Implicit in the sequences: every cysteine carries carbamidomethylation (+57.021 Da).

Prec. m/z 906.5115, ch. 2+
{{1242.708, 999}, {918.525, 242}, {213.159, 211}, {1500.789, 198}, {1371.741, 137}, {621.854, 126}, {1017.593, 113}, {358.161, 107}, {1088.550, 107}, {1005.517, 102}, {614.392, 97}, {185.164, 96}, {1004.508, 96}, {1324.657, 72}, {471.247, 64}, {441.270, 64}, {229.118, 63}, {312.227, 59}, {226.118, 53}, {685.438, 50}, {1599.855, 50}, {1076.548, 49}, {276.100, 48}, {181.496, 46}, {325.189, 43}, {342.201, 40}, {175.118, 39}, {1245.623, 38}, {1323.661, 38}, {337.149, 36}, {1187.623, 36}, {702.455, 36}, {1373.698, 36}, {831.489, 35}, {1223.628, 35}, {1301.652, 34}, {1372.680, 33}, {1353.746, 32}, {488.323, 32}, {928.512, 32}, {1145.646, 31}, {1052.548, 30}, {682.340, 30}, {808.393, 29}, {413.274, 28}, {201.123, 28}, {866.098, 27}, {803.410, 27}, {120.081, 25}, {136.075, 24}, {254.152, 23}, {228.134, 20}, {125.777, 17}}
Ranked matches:
#1 VLVEEPQVSETISILR (confidence 0.99)
Modified residues: none; Precursor mass error: +2.4 ppm; Share of listed intensity explained: 71%; Bond coverage: 11 of 15; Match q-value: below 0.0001; Source protein: ClpB, putative (TGME49_275690, S8FDW1); Protein's organism: Toxoplasma gondii
Peak assignments: y1 175.118, a2 185.164, internal IS 201.123, b2 213.159, internal PQ 226.118, internal QV 228.134, internal VE 229.118, b3 312.227, internal PQV 325.189, internal LVE 342.201, internal VEE 358.161, a4 413.274, b4 441.270, internal LVEE 471.247, y4 488.323, y11²⁺ 621.854, y6 702.455, y7 831.489, y8 918.525, y9 1017.593, y10 1145.646, y11 1242.708, y12-H2O 1353.746, y12 1371.741, y13 1500.789, y14 1599.855

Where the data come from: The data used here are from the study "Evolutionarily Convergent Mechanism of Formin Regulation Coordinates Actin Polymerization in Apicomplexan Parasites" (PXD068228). The biological source of the sample is Toxoplasma gondii ME49. Sample conditions: strain: ME49; extract: in-gel tryptic digest. Proteolysis was carried out with trypsin. The instrument used was Orbitrap Eclipse.